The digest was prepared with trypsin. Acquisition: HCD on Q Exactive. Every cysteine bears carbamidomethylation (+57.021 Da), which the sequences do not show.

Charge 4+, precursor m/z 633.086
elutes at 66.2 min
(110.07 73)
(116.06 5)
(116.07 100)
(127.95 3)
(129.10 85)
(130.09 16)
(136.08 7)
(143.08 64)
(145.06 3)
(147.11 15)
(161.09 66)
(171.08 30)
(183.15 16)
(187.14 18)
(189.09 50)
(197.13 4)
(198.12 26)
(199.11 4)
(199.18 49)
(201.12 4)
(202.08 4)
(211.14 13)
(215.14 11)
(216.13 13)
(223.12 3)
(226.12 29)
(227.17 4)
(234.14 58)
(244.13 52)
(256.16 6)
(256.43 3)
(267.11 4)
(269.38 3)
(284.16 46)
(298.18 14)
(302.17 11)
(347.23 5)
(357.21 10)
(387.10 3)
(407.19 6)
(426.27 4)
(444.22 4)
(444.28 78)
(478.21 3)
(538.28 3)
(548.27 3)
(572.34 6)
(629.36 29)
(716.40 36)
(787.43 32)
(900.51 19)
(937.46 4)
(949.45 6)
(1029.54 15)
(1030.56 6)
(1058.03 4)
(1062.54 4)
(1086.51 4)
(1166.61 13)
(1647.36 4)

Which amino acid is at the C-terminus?
Lysine, i.e. K.

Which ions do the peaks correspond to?
147.11 y1, 234.14 y2, 347.23 y3, 444.28 y4, 572.34 y6, 629.36 y7, 716.40 y8, 787.43 y9, 900.51 y10, 1029.54 y11, 1166.61 y12, 1058.03 y20++, 189.09 b2, 302.17 b3, 129.10 y1-H2O, 130.09 y1-NH3, 216.13 y2-H2O, 426.27 y4-H2O, 171.08 b2-H2O, 284.16 b3-H2O, 161.09 a2, 145.06 SG internal, 183.15 PL-CO internal, 187.14 TL-CO internal, 197.13 TL-H2O internal, 199.18 LI-CO internal, 201.12 LS internal, 202.08 SN internal, 211.14 PL internal, 215.14 TL internal, 226.12 GAP internal, 227.17 LI internal, 244.13 DK internal, 267.11 HE internal, 298.18 PLS internal, 357.21 IDK internal, 407.19 DKY internal, 110.07 Imm-H, 136.08 Imm-Y

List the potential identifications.
STLIDKYDLSNLHEIASGGAPLSK (prob. 99%)

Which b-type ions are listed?
b2 and b3.

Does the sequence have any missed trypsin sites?
1, after K6.